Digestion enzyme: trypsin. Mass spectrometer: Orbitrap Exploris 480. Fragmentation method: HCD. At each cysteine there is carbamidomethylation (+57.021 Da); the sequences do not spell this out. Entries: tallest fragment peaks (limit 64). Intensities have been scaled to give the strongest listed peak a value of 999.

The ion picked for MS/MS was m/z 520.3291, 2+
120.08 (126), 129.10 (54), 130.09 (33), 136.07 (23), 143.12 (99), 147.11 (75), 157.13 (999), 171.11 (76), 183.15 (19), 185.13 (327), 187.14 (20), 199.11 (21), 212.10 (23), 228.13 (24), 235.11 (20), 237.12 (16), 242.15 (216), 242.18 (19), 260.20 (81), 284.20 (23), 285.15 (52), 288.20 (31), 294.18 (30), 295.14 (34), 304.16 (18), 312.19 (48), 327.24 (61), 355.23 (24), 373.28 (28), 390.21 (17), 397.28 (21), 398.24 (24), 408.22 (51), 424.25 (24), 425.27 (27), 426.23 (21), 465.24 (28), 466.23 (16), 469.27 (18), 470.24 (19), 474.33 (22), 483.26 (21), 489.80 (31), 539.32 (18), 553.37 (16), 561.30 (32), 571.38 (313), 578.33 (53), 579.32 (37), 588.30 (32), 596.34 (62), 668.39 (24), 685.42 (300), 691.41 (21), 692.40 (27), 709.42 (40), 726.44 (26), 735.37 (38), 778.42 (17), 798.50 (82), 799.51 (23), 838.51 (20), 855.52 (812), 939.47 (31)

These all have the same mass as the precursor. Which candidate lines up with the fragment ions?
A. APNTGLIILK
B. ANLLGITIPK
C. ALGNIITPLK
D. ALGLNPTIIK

Answer: D

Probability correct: 0.99
Fragment matches:
- 157.13: a2
- 855.52: y8
- 185.13: b2
- 571.38: y5
- 685.42: y6
- 242.15: b3
- 143.12: internal LG-CO
- 798.50: y7
- 260.20: y2
- 171.11: internal LG
- 147.11: y1
- 327.24: a4
- 129.10: y1-H2O
- 285.15: internal GLN
- 312.19: internal PTI
- 130.09: y1-NH3
- 294.18: internal PTI-H2O
- 373.28: y3
- 425.27: internal PTII
- 668.39: y6-NH3
- 398.24: internal LGLN
- 355.23: b4
- 228.13: internal LN
- 212.10: internal NP
- 284.20: internal LGL
- 474.33: y4
- 199.11: internal PT
- 469.27: b5